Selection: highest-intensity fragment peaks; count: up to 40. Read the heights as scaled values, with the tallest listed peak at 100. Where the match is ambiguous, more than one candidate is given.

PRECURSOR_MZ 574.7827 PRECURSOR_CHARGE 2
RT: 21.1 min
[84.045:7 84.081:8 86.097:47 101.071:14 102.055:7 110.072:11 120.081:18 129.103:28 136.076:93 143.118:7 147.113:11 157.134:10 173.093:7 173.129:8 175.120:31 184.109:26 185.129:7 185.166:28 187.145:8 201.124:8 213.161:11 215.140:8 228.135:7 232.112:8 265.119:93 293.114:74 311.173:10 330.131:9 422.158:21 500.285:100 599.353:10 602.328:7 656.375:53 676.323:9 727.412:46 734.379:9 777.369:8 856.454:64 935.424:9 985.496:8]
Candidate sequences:
1. YEEAGVPIDR (0.99)
Formula: C50H77N13O18
Theoretical neutral mass: 1147.5510 Da
Matched intensity: 71%
Cleavages seen: 7 of 9
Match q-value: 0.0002
Order taken from the database: P7-D9
Assigned peaks:
- 84.045: immonium E-18
- 86.097: immonium L/I
- 102.055: immonium E
- 136.076: immonium Y
- 175.120: y1
- 228.135: internal AGV
- 265.119: a2
- 293.114: b2
- 330.131: internal EEA
- 422.158: b3
- 500.285: y4
- 599.353: y5
- 656.375: y6
- 727.412: y7
- 856.454: y8
- 985.496: y9

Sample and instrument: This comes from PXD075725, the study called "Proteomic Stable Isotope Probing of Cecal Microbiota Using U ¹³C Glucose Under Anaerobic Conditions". Sample conditions: organism: mouse cecal microbiota; treatment: 100% U-13C glucose labelling; medium: deoxygenated M9 medium with 0.3 g/L sodium thioglycolate; setting: anaerobic incubation. Proteins were subjected to digestion with trypsin. Instrument = Orbitrap Fusion Lumos; fragmentation = HCD.